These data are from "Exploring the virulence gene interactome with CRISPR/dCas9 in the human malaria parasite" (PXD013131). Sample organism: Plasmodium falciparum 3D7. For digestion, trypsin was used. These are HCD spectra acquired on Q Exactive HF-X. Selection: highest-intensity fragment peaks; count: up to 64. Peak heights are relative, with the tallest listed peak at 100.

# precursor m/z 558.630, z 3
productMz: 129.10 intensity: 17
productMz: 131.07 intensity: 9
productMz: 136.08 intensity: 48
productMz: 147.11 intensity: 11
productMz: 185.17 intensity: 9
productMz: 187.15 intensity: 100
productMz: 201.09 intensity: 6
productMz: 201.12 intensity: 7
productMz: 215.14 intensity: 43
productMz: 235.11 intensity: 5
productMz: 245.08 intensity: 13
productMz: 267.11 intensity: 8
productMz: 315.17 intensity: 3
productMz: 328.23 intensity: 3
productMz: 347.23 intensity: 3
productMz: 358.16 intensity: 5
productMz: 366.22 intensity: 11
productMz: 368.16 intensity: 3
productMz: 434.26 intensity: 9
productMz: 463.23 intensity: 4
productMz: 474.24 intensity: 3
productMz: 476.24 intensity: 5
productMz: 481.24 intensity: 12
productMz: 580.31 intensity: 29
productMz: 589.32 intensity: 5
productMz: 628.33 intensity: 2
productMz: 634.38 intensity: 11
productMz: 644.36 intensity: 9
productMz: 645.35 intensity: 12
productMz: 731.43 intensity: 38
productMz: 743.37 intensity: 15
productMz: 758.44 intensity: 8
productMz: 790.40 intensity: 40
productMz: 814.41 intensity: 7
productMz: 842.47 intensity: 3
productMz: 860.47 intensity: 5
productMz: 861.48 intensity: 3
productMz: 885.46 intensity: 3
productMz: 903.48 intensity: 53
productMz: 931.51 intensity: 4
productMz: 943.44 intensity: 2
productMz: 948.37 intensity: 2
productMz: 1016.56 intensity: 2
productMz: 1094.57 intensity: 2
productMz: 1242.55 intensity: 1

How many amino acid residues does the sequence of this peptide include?
15 residues in total.

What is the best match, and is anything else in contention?
1. HETLVYAEPSISSLK, near certain

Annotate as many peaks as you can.
147.11 [y1], 347.23 [y3], 434.26 [y4], 634.38 [y6], 731.43 [y7], 366.22 [y7 2+], 860.47 [y8], 931.51 [y9], 1094.57 [y10], 267.11 [b2], 368.16 [b3], 481.24 [b4], 580.31 [b5], 743.37 [b6], 814.41 [b7], 943.44 [b8], 129.10 [y1-H2O], 842.47 [y8-H2O], 645.35 [y12-NH3 2+], 463.23 [b4-H2O], 187.15 [TL-CO internal], 201.09 [AE internal], 201.12 [SI internal], 215.14 [TL internal], 235.11 [YA internal], 136.08 [Imm-Y]

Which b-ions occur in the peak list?
b2, b3, b4, b5, b6, b7 and b8.

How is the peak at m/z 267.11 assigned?
You are looking at b2 at m/z 267.11, which corresponds to the first 2 residues (HE), charge 1+.

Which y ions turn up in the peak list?
y1, y3, y4, y6, y7, y8, y9 and y10.

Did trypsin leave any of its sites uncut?
None present.